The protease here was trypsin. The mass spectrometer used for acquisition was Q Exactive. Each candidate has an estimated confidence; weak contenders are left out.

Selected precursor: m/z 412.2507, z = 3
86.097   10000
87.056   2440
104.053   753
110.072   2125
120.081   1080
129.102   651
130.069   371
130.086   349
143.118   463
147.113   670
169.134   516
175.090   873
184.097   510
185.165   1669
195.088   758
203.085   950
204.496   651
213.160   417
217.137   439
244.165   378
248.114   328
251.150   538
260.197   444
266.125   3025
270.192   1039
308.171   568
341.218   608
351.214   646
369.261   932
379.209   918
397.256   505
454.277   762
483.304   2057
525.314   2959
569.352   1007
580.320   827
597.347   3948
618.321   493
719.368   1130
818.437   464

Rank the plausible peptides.
RLVNNIAGHLK, probability 99%

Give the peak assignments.
y1 at 147.113, y2 at 260.197, y3 at 397.256, y4 at 454.277, y5 at 525.314, b2 at 270.192, b3 at 369.261, b4 at 483.304, b5 at 597.347, y1-18 at 129.102, y1-17 at 130.086, b5-17 at 580.320, a5 at 569.352, internal-LV-28 at 185.165, internal-GH at 195.088, internal-LV at 213.160, internal-HL at 251.150, internal-AGH at 266.125, internal-GHL at 308.171, internal-IAGH at 379.209, Imm-L/I at 86.097, Imm-N at 87.056, Imm-H at 110.072

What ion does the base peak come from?
m/z 86.097 is due to Imm-L/I, that is, the immonium ion of leucine or isoleucine.

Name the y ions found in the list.
y1, y2, y3, y4 and y5.

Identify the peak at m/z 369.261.
The ion b3 gives the peak at m/z 369.261; it corresponds to the first 3 residues (RLV), charge 1+.

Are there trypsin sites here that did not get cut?
1 missed: after R1.